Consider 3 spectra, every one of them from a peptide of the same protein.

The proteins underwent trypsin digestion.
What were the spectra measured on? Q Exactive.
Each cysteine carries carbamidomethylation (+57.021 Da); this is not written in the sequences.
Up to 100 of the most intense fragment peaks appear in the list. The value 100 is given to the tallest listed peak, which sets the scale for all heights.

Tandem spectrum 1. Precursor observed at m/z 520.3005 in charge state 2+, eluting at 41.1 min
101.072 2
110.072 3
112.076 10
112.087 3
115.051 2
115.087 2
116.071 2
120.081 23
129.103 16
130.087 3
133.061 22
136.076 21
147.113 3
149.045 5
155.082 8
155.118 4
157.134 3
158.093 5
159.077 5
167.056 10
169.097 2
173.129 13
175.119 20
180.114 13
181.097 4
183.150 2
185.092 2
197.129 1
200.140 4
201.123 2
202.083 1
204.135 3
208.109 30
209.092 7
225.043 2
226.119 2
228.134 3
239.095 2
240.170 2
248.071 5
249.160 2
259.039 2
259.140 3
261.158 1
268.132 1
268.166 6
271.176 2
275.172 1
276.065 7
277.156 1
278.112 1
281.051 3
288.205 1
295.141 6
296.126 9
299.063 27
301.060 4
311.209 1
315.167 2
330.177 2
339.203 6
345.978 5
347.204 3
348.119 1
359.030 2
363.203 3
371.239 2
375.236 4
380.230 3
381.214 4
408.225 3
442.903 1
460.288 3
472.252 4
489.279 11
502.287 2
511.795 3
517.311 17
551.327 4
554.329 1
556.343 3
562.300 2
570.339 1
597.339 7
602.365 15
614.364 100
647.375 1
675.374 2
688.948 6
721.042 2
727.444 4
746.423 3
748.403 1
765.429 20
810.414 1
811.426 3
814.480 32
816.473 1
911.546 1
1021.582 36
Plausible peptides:
1. QPSLPGLATR (confidence 99%)
Assignments: 101.072 -> a1; 112.087 -> Imm-R-NH3; 158.093 -> y1-NH3; 175.119 -> y1; 208.109 -> b2-H2O; 209.092 -> b2-NH3; 226.119 -> b2; 259.140 -> y2-NH3; 268.166 -> int. LPG; 295.141 -> b3-H2O; 296.126 -> b3-NH3; 330.177 -> y3-NH3; 339.203 -> int. PGLA; 347.204 -> y3; 408.225 -> b4-H2O; 460.288 -> y4; 517.311 -> y5; 562.300 -> b6-H2O; 597.339 -> y6-NH3; 614.364 -> y6; 727.444 -> y7; 746.423 -> b8-H2O; 814.480 -> y8
Likely co-fragmented peptide: DCYLNSIR (2+, m/z 520.75): 276.065 -> b2; 288.205 -> y2; 375.236 -> y3; 489.279 -> y4; 602.365 -> y5; 765.429 -> y6

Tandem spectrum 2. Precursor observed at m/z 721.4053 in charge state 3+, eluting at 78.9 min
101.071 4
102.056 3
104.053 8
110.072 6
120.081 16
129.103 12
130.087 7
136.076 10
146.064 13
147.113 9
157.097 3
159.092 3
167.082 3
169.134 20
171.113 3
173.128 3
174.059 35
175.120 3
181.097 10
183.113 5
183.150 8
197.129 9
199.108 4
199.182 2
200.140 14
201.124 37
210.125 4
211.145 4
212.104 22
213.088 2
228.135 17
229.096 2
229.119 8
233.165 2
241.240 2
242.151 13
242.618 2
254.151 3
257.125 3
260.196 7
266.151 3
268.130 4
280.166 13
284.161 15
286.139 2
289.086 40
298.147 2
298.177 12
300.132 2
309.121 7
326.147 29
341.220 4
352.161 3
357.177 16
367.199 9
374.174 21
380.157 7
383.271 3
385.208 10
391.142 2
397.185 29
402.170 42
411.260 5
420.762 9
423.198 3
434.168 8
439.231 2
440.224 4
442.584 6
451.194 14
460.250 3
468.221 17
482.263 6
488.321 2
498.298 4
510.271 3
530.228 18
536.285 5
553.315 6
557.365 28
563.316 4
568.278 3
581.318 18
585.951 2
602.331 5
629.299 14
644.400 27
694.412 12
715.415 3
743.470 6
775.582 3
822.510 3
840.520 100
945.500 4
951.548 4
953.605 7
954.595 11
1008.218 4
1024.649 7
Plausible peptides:
1. (ac)-MDIQVIPNNAALPVSPTVIK (confidence 99%)
Assignments: 101.071 -> Imm-Q; 104.053 -> Imm-M; 129.103 -> y1-H2O; 130.087 -> y1-NH3; 146.064 -> a1; 147.113 -> y1; 169.134 -> int. PV-CO; 171.113 -> int. PT-CO; 173.128 -> int. TV-CO; 174.059 -> b1; 181.097 -> int. PT-H2O; 183.113 -> int. TV-H2O; 183.150 -> int. IP-CO; 197.129 -> int. PV; 199.108 -> int. PT; 200.140 -> int. QV-CO; 201.124 -> int. TV; 211.145 -> int. IP; 212.104 -> int. PN; 228.135 -> int. QV; 229.119 -> int. DI; 242.151 -> int. IQ; 257.125 -> int. NAA; 260.196 -> y2; 266.151 -> int. PVS-H2O; 268.130 -> int. SPT-H2O; 280.166 -> int. PTV-H2O; 284.161 -> int. PVS; 286.139 -> int. SPT; 289.086 -> b2; 298.177 -> int. PTV; 300.132 -> int. NNA; 326.147 -> int. PNN; 341.220 -> int. IQV; 357.177 -> int. DIQ; 374.174 -> a3; 385.208 -> int. VSPT; 397.185 -> int. PNNA; 402.170 -> b3; 411.260 -> int. PTVI; 420.762 -> y8^2; 439.231 -> int. IPNN; 468.221 -> int. PNNAA; 482.263 -> int. PVSPT; 530.228 -> b4; 557.365 -> y5; 629.299 -> b5; 644.400 -> y6; 743.470 -> y7; 822.510 -> y8-H2O; 840.520 -> y8; 953.605 -> y9; 1024.649 -> y10

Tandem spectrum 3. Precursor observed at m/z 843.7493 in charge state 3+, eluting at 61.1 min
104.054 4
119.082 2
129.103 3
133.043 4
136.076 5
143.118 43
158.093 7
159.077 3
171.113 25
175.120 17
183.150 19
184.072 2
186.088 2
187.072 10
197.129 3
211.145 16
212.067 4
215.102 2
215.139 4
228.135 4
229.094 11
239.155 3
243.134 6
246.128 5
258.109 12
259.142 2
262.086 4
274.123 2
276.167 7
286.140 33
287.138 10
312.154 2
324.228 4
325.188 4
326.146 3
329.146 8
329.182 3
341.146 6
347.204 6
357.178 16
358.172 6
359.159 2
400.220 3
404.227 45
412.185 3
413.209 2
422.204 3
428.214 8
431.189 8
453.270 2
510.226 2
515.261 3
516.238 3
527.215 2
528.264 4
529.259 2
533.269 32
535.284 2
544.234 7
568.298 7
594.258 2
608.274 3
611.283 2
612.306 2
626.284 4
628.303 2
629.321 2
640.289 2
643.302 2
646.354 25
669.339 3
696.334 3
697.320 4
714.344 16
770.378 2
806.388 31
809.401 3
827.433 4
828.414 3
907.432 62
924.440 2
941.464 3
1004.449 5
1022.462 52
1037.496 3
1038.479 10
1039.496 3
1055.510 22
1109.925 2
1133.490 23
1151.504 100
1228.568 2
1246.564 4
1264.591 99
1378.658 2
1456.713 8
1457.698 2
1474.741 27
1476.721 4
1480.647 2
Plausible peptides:
1. AVDAATNAINNPLLEDTCIEGATR (confidence 99%)
Assignments: 133.043 -> Imm-C(cam); 143.118 -> a2; 158.093 -> y1-NH3; 159.077 -> int. DA-CO; 171.113 -> b2; 175.120 -> y1; 183.150 -> int. PL-CO; 186.088 -> int. NA; 187.072 -> int. DA; 211.145 -> int. PL; 215.102 -> int. VD; 215.139 -> int. LE-CO; 228.135 -> int. IN; 229.094 -> int. NN; 243.134 -> int. LE; 246.128 -> int. CI-CO; 258.109 -> int. DAA; 259.142 -> y2-NH3; 262.086 -> int. TC; 274.123 -> int. CI; 276.167 -> y2; 286.140 -> b3; 287.138 -> int. ATN; 324.228 -> int. PLL; 325.188 -> int. NPL; 326.146 -> int. NNP; 329.182 -> a4; 347.204 -> y3; 357.178 -> b4; 358.172 -> int. AATN; 359.159 -> int. DAAT; 400.220 -> a5; 404.227 -> y4; 428.214 -> b5; 453.270 -> int. PLLE; 515.261 -> y5-H2O; 516.238 -> y5-NH3; 529.259 -> b6; 533.269 -> y5; 568.298 -> int. PLLED; 626.284 -> b7-NH3; 629.321 -> y6-NH3; 643.302 -> b7; 646.354 -> y6; 696.334 -> b8-H2O; 697.320 -> b8-NH3; 714.344 -> b8; 806.388 -> y7; 827.433 -> b9; 907.432 -> y8; 924.440 -> b10-NH3; 941.464 -> b10; 1004.449 -> y9-H2O; 1022.462 -> y9; 1037.496 -> b11-H2O; 1038.479 -> b11-NH3; 1055.510 -> b11; 1133.490 -> y10-H2O; 1151.504 -> y10; 1246.564 -> y11-H2O; 1264.591 -> y11; 1456.713 -> y13-H2O; 1457.698 -> y13-NH3

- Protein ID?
  Cell division protein FtsZ (ftsZ, A0A0B7GQU0, Treponema phagedenis).

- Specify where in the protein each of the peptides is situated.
  MDIQVIPNNAALPVSPTVIK (1-20), AVDAATNAINNPLLEDTCIEGATR (242-265), QPSLPGLATR (366-375).

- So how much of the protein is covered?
  54 of 418 residues, which is 13%.